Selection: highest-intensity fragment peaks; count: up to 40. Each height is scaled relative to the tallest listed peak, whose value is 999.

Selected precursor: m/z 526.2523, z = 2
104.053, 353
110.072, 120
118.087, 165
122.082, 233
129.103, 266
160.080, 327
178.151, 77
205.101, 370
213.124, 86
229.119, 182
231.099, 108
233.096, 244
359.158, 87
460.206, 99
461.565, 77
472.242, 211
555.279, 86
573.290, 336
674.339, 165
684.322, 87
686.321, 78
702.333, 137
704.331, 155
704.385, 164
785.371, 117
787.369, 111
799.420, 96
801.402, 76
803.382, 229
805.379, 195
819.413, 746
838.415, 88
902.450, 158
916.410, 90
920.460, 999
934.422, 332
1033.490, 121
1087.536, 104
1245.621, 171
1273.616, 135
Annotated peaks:
- y1 +V, 118.087
- y6, 704.385
- y7 +D, 819.413
- y8 +T, 920.460
- b2 +MT, 233.096
- b6, 704.331
- b7 +T, 805.379
- b8 +E, 934.422
- y2-H2O, 229.119
- y7-H2O, 801.402
- y8-H2O, 902.450
- b6-H2O, 686.321
- b7-H2O, 787.369
- b8-H2O, 916.410
- a2, 205.101
- internal TE, 231.099
- internal DDK, 359.158
- internal TDDK, 460.206
- internal DDKI, 472.242
- M immonium, 104.053
Ranked matches:
1. MTDDKITEV	99%
Molecular formula: C43H74N10O18S
Calculated monoisotopic mass: 1050.4903 Da
Precursor mass error: -0.3 ppm
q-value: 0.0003
Taxon: Homo sapiens
Neutral mass: 1050.490 Da

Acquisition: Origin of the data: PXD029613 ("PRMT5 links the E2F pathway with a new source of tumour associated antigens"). Species: Homo sapiens. Sample conditions: strain: HCT116; material: colon cancer cells. There was no protease digestion in this experiment. Mass spectrometer: Orbitrap Fusion Lumos.